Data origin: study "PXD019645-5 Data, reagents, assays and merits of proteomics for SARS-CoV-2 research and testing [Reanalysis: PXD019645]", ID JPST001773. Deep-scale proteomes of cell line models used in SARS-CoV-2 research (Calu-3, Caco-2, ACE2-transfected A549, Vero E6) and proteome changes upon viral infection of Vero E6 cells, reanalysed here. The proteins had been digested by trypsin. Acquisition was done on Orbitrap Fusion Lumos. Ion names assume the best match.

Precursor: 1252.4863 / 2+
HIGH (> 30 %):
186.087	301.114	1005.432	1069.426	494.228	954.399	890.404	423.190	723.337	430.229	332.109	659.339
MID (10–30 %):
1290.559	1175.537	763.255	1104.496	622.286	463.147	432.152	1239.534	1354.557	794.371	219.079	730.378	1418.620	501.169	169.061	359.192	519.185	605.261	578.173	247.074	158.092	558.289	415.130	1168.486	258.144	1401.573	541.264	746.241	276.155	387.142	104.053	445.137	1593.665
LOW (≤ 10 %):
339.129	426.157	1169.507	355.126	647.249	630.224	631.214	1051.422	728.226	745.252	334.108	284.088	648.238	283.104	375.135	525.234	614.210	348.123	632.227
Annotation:
104.053 → Imm-M
158.092 → a2
169.061 → b2-17
186.087 → b2
219.079 → int MS
247.074 → int DM
258.144 → y2-18
276.155 → y2
283.104 → b3-18
284.088 → b3-17
301.114 → b3
332.109 → int SED
334.108 → int DMS
348.123 → int MSE
359.192 → y3-64
375.135 → int DMQ
415.130 → b4-17
423.190 → y3
430.229 → y4-64
432.152 → b4
463.147 → int DMSE
494.228 → y4
519.185 → b5
558.289 → y5-64
605.261 → y5-17
622.286 → y5
630.224 → b6-18
659.339 → y6-64
723.337 → y6
745.252 → b7-18
763.255 → b7
794.371 → y7
890.404 → y8-64
954.399 → y8
1005.432 → y9-64
1051.422 → y9-18
1069.426 → y9
1104.496 → y10-64
1168.486 → y10
1175.537 → y11-64
1239.534 → y11
1290.559 → y12-64
1354.557 → y12
1418.620 → y13-64
Candidates, best first:
1. NADMSEDMQQDAVDC(cam)ATQAM(ox)EK | near certain, 99%
Mods: carbamidomethylation on C15 and oxidation on M20; Precursor error: -1.1 ppm; Intensity explained: 85%; Measured neutral mass: 2502.958 Da; Order taken from the database: N1-A2, E6-D7, M8-Q10, E21-K22